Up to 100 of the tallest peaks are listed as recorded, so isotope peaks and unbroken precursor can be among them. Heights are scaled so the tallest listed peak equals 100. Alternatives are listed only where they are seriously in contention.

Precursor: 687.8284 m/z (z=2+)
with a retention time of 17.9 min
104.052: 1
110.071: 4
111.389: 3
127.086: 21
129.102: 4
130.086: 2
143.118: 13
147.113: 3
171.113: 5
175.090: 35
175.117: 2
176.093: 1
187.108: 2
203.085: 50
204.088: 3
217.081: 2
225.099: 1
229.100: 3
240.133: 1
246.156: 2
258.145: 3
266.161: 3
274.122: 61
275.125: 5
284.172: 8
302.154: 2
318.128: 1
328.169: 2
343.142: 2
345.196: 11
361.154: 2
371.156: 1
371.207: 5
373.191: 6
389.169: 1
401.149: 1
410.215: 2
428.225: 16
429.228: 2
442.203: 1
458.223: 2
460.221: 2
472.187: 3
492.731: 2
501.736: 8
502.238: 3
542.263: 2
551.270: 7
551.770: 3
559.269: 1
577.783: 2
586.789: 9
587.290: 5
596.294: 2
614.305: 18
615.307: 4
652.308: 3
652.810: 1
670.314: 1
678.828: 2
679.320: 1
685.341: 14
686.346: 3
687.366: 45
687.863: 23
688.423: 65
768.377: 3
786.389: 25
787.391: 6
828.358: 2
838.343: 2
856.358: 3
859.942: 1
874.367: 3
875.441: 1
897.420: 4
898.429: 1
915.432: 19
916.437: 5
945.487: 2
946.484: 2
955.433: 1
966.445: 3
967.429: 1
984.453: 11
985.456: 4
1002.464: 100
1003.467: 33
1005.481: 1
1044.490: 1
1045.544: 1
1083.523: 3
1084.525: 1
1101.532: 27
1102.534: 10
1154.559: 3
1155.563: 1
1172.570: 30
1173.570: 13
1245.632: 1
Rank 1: AMAVSETAWGSHK
Reliability: very high
Could also be: none found
Modifications: none
Molecular formula: C59H91N17O19S
Backbone bonds with an ion: 12 of 12
Protein's organism: Akkermansia muciniphila
Fragment assignments:
147.113: y1
284.172: y2
371.207: y3
428.225: y4
614.305: y5
685.341: y6
786.389: y7
915.432: y8
458.223: y8(2+)
1002.464: y9
501.736: y9(2+)
1101.532: y10
551.270: y10(2+)
1172.570: y11
586.789: y11(2+)
652.308: y12(2+)
203.085: b2
274.122: b3
373.191: b4
460.221: b5
129.102: y1-H2O
130.086: y1-NH3
266.161: y2-H2O
410.215: y4-H2O
596.294: y5-H2O
768.377: y7-H2O
897.420: y8-H2O
984.453: y9-H2O
492.731: y9-H2O(2+)
1083.523: y10-H2O
542.263: y10-H2O(2+)
1154.559: y11-H2O
577.783: y11-H2O(2+)
175.090: a2
345.196: a4
678.828: precursor-H2O(2+)
679.320: precursor-NH3(2+)
143.118: int. AV-CO
171.113: int. AV
187.108: int. VS
217.081: int. SE
225.099: int. SH
240.133: int. AVS-H2O
258.145: int. AVS
302.154: int. MAV
318.128: int. SET
389.169: int. SETA
104.052: immonium M
110.071: immonium H
176.093: a2 iso1
204.088: b2 iso1
275.125: b3 iso1
429.228: y4 iso1
502.238: y9(2+) iso1
551.770: y10(2+) iso1
587.290: y11(2+) iso1
615.307: y5 iso1
652.810: y12(2+) iso1
686.346: y6 iso1
787.391: y7 iso1
898.429: y8-H2O iso1
916.437: y8 iso1
985.456: y9-H2O iso1
1003.467: y9 iso1
1084.525: y10-H2O iso1
1102.534: y10 iso1
1155.563: y11-H2O iso1
1173.570: y11 iso1

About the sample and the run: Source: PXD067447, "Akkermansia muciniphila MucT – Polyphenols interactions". Organism(s): Akkermansia muciniphila ATCC BAA-835. Sample details: strain: MucT (ATCC BAA-835); material: cells; medium: basal medium; treatment: vehicle control; time: 21 h. The peptides result from digestion with trypsin. Note that the data were acquired on Orbitrap Exploris 480 with HCD fragmentation.